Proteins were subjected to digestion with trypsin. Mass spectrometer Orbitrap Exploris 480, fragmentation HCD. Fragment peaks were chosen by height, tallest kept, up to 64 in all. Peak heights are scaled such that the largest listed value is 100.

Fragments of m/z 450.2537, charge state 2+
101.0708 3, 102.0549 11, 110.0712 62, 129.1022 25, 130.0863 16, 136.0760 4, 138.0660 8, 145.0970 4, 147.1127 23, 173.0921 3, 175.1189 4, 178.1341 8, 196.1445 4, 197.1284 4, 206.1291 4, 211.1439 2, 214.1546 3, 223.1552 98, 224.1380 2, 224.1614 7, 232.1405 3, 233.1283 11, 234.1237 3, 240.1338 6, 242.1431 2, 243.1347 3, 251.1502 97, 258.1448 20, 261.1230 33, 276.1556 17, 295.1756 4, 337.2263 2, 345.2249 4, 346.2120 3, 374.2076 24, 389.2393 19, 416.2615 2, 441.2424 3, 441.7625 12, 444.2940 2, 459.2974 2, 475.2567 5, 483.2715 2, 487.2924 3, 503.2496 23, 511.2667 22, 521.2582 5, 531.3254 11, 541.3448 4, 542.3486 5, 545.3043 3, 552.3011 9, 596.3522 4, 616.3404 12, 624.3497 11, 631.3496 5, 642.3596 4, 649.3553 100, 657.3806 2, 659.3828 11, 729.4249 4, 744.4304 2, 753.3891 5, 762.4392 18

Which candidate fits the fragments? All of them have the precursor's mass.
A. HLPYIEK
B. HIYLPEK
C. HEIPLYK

HLPYIEK, choice A. Count of matched b and y ions: 10 for A, 7 for B and 3 for C.

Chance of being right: 99%
Explained peaks:
- 147.1127: y1 +K
- 276.1556: y2 +E
- 389.2393: y3 +I
- 552.3011: y4 +Y
- 649.3553: y5 +P
- 762.4392: y6 +L
- 251.1502: b2 +HL
- 511.2667: b4 +PY
- 624.3497: b5 +I
- 753.3891: b6 +E
- 129.1022: y1-18
- 130.0863: y1-17
- 258.1448: y2-18
- 631.3496: y5-18
- 744.4304: y6-18
- 223.1552: a2
- 483.2715: a4
- 596.3522: a5
- 211.1439: internal LP
- 233.1283: internal PY-28
- 243.1347: internal IE
- 261.1230: internal PY
- 374.2076: internal LPY
- 487.2924: internal LPYI
- 503.2496: internal PYIE
- 102.0549: imm. E
- 110.0712: imm. H
- 136.0760: imm. Y
Probable second peptide in the scan: QLQSVIGR (2+), giving y1 175.1189, y2 232.1405, y3 345.2249, y4 444.2940, y5 531.3254, y6 659.3828